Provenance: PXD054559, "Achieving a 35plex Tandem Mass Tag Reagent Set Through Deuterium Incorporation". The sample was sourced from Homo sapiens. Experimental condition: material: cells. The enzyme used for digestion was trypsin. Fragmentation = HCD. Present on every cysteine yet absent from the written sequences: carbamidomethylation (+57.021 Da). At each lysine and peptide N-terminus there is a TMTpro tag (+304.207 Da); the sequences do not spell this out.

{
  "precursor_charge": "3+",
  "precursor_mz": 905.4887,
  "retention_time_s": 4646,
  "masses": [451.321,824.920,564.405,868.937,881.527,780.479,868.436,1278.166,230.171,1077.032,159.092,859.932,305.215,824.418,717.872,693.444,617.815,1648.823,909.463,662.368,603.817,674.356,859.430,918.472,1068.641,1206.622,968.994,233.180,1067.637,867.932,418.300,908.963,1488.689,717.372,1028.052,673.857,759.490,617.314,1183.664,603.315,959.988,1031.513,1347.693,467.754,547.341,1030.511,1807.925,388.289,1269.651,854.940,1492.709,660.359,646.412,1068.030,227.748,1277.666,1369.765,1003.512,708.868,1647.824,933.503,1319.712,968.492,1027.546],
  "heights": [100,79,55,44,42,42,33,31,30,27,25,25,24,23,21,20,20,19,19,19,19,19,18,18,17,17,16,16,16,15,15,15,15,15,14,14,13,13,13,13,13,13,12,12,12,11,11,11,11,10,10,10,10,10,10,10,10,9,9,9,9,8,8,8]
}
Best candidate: LEDRDNWISVDSVTSEIK
Posterior probability: 0.99
Molecular formula: C106[13C]14H194N26[15N]4O40; Theoretical neutral mass: 2713.4420 Da; Precursor error: +0.8 ppm; Bond coverage: 14 of 17; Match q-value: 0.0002; Protein match: Desmoglein-2 (DSG2, Q14126); Neutral mass: 2713.444 Da; Residues whose order the peaks leave open: R4-D5, N6-W7, V10-D11
Assignments:
451.321: y(1)
564.405: y(2)
881.527: y(5)
780.479: y(4)
159.092: W immonium
859.932: b(12)-NH3^2+ iso1
305.215: tag ion
824.418: b(11)^2+
717.872: b(9)^2+ iso1
693.444: y(3)
617.815: b(7)^2+ iso1
909.463: b(13)-NH3^2+ iso1
662.368: b(3)
674.356: b(8)^2+ iso1
859.430: b(12)-NH3^2+
1068.641: y(7) iso1
1067.637: y(7)
867.932: b(12)^2+
418.300: b(1)
908.963: b(13)-NH3^2+
717.372: b(9)^2+
673.857: b(8)^2+
617.314: b(7)^2+
1031.513: b(6)-NH3 iso1
547.341: b(2)
1030.511: b(6)-NH3
1647.824: b(11)
933.503: b(5)